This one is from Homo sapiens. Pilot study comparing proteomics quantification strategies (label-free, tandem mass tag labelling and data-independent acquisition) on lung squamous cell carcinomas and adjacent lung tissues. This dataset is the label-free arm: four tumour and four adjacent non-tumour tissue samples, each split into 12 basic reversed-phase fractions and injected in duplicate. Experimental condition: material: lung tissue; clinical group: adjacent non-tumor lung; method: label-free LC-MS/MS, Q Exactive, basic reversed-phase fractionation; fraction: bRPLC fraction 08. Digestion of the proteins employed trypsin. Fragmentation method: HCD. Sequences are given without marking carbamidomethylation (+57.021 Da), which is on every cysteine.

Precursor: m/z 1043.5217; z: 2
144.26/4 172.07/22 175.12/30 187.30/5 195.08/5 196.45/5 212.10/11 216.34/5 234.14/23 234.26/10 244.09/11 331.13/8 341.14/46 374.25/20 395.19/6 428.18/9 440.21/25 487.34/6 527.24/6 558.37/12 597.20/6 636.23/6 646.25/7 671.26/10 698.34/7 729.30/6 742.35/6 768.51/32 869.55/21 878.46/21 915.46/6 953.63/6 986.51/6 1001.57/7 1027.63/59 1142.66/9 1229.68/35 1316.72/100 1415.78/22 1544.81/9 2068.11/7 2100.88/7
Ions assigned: y1 175.12, y3 374.25, y4 487.34, y5 558.37, y7 768.51, y8 869.55, y10 1027.63, y11 1142.66, y12 1229.68, y13 1316.72, y14 1415.78, y15 1544.81, y17++ 878.46, b3 244.09, b4 331.13, b5 428.18, b7 671.26, internal PN 212.10, internal PNE 341.14, internal PNEV 440.21, internal PNEVS 527.24
Candidate peptides: {"N[Deamidated]GASPNEVSSDGTTPLAIAKR": "confident, 99%"}
PTMs: deamidation on N1
Theoretical neutral mass: 2085.0338 Da
Share of listed intensity explained: 76%
Protein's organism: Homo sapiens
Order not fixed by the main ion series: N1-A3, G12-T13, P15-L16, A19-K20